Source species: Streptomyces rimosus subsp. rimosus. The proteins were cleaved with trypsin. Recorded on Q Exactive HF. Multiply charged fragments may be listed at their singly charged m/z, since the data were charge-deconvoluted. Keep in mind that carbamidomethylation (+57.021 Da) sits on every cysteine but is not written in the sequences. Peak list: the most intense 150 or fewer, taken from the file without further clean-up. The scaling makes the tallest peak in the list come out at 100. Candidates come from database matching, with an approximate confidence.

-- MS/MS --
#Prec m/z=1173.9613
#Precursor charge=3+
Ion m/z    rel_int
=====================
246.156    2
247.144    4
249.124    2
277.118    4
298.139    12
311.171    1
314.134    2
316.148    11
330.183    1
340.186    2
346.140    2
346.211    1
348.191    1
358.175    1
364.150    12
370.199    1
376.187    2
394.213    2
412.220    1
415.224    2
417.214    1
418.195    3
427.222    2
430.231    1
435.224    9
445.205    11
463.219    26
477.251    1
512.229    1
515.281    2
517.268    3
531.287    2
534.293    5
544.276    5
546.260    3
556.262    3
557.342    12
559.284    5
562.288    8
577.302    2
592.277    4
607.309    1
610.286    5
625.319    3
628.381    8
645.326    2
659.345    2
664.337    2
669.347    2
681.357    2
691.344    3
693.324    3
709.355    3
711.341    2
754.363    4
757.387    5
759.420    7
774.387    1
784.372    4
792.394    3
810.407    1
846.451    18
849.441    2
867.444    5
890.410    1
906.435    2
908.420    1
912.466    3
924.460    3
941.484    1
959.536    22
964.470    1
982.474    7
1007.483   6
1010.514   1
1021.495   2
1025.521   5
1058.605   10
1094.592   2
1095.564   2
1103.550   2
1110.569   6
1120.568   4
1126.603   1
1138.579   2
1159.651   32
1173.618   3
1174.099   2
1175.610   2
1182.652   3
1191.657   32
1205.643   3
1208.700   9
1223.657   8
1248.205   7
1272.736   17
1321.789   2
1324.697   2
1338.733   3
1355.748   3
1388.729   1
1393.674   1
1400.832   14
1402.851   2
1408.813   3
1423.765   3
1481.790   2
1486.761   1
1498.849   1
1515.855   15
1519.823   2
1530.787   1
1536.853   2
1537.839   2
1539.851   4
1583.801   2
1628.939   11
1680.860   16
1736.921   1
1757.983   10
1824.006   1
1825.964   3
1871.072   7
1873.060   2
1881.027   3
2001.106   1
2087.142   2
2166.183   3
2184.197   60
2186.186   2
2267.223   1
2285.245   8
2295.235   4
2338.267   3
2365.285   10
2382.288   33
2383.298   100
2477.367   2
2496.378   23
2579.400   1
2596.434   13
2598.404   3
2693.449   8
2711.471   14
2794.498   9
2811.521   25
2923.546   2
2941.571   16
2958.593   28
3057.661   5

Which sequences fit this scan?
VSEFVFTNTLPTPSELELDKITVLSMAPTIAR, probability 0.99

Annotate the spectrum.
| m/z | ion |
|---|---|
| 246.156 | y2 |
| 247.144 | int FV |
| 249.124 | int FT |
| 277.118 | int EF |
| 298.139 | b3-H2O |
| 314.134 | int PSE |
| 316.148 | b3 |
| 330.183 | int VFT-H2O |
| 346.140 | int SEF-H2O |
| 348.191 | int VFT |
| 358.175 | int EFV-H2O |
| 364.150 | int SEF |
| 376.187 | int EFV |
| 394.213 | int FVF |
| 427.222 | int PSEL |
| 430.231 | int TNTL |
| 435.224 | a4 |
| 445.205 | b4-H2O |
| 463.219 | b4 |
| 534.293 | a5 |
| 544.276 | b5-H2O |
| 556.262 | int PSELE |
| 557.342 | y5 |
| 562.288 | b5 |
| 625.319 | int PTPSEL |
| 628.381 | y6 |
| 669.347 | int PSELEL |
| 681.357 | a6 |
| 691.344 | b6-H2O |
| 709.355 | b6 |
| 759.420 | y7 |
| 792.394 | b7-H2O |
| 810.407 | b7 |
| 846.451 | y8 |
| 906.435 | b8-H2O |
| 959.536 | y9 |
| 1007.483 | b9-H2O |
| 1058.605 | y10 |
| 1120.568 | b10-H2O |
| 1138.579 | b10 |
| 1159.651 | y11 |
| 1182.652 | y22-H2O²⁺ |
| 1191.657 | y22²⁺ |
| 1248.205 | y23²⁺ |
| 1272.736 | y12 |
| 1355.748 | y25²⁺ |
| 1400.832 | y13 |
| 1515.855 | y14 |
| 1530.787 | b28²⁺ |
| 1628.939 | y15 |
| 1757.983 | y16 |
| 1871.072 | y17 |
| 2087.142 | y19 |
| 2166.183 | y20-H2O |
| 2184.197 | y20 |
| 2267.223 | y21-H2O |
| 2285.245 | y21 |
| 2365.285 | y22-NH3 |
| 2382.288 | y22 |
| 2477.367 | y23-H2O |
| 2579.400 | y24-NH3 |
| 2596.434 | y24 |
| 2693.449 | y25-NH3 |
| 2794.498 | y26-NH3 |
| 2811.521 | y26 |
| 2941.571 | y27-NH3 |
| 2958.593 | y27 |
| 3057.661 | y28 |